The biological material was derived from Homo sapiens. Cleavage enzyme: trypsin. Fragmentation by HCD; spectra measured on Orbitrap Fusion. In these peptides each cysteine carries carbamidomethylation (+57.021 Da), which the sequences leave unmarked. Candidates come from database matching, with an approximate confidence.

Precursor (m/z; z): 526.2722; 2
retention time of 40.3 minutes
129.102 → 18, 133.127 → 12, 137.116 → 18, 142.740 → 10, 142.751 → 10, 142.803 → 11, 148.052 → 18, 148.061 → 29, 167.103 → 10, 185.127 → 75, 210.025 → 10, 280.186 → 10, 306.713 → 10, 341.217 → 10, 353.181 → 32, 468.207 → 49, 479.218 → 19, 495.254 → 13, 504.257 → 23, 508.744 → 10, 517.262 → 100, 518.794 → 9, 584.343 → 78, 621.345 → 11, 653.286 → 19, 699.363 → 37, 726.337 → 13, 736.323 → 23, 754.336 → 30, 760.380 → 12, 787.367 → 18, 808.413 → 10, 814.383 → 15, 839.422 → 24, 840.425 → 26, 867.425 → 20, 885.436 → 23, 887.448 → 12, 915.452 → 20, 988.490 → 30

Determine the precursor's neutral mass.
It comes to 1050.530 Da, via (m/z − 1.00728) × 2.

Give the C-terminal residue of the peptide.
R, that is, arginine.

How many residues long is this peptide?
9 amino acid residues.

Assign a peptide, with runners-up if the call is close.
1) R[Label:13C(6)15N(4)]ADDNATIR[Label:13C(6)15N(4)], 0.99

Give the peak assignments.
185.127 -> y1; 584.343 -> y5; 699.363 -> y6; 814.383 -> y7; 885.436 -> y8; 353.181 -> b3; 468.207 -> b4; 653.286 -> b6; 754.336 -> b7; 867.425 -> b8; 736.323 -> b7-H2O; 726.337 -> a7; 839.422 -> a8; 517.262 -> precursor-H2O²⁺; 840.425 -> a8 13C